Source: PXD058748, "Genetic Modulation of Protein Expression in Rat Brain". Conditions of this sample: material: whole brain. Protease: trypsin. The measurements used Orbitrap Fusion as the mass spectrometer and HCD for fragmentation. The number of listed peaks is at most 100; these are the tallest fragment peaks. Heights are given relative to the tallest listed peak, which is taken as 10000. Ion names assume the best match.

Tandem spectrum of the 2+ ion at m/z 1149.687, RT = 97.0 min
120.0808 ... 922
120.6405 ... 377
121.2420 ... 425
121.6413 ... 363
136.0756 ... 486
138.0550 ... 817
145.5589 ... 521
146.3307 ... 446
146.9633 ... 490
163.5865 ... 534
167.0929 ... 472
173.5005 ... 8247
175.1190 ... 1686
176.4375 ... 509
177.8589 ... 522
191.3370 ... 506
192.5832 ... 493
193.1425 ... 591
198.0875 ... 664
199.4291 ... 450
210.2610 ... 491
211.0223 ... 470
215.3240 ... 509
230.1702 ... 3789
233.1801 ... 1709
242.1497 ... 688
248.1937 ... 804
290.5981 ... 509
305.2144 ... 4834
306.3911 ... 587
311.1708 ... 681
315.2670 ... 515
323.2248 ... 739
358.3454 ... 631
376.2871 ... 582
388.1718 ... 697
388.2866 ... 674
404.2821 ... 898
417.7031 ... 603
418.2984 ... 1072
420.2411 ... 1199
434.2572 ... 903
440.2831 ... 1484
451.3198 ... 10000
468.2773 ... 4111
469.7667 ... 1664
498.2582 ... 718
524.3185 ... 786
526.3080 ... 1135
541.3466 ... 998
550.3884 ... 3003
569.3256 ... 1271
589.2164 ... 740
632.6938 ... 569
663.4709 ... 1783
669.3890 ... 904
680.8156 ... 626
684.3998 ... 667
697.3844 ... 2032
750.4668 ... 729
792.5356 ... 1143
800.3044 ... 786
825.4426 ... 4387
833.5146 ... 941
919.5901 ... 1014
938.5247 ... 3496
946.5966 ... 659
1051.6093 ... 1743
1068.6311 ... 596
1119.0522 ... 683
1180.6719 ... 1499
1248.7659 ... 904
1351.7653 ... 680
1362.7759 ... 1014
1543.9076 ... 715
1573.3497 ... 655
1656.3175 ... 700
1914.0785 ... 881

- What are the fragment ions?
  136.0756: Y immonium | 305.2144: whole tag | 440.2831: a1+ | 451.3198: y1+ | 468.2773: b1+ | 550.3884: y2+ | 569.3256: b2+ | 663.4709: y3+ | 669.3890: a3+ | 697.3844: b3+ | 825.4426: b4+ | 919.5901: y5+ | 938.5247: b5+ | 1051.6093: b6+

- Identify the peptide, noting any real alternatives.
  [TMTpro]-YTQQIIQSIQQLVK[TMTpro], 0.99

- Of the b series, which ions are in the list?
  b1, b2, b3, b4, b5 and b6.

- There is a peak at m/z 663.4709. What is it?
  Ion y3+ is the peak at m/z 663.4709: the last 3 residues (LVK), charge 1+.

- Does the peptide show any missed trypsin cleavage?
  No.

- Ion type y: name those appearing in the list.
  y1, y2, y3 and y5.